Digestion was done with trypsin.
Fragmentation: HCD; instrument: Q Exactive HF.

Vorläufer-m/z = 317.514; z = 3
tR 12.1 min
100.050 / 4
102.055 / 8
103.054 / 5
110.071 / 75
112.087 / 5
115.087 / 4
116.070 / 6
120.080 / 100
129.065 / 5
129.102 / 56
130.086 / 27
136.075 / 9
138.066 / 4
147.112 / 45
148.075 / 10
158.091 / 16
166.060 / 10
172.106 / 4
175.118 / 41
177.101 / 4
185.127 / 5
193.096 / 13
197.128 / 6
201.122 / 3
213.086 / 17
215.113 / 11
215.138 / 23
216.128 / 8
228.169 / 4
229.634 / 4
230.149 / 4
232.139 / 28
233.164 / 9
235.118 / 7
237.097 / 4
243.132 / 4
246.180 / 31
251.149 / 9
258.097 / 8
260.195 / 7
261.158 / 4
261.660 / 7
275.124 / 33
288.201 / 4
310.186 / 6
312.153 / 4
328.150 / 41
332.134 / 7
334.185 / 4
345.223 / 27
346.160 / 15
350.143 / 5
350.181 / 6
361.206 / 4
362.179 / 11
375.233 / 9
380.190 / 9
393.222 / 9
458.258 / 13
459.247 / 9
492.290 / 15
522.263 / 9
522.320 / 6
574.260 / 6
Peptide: HHALFLGR
Reliability: 0.99
Mods: none; Elemental formula: C44H67N15O9; Theoretical neutral mass: 949.5246 Da; Matched intensity: 48%; Backbone bonds with an ion: 6 of 7; Order not fixed by the main ion series: none
Annotation:
110.071 imm. H
112.087 imm. R-17
120.080 imm. F
138.066 b2^2
158.091 y1-17
175.118 y1
185.127 int. AL
215.113 y2-17
232.139 y2
233.164 int. LF-28
261.158 int. LF
275.124 b2
328.150 b3-18
345.223 y3
346.160 b3
459.247 b4
492.290 y4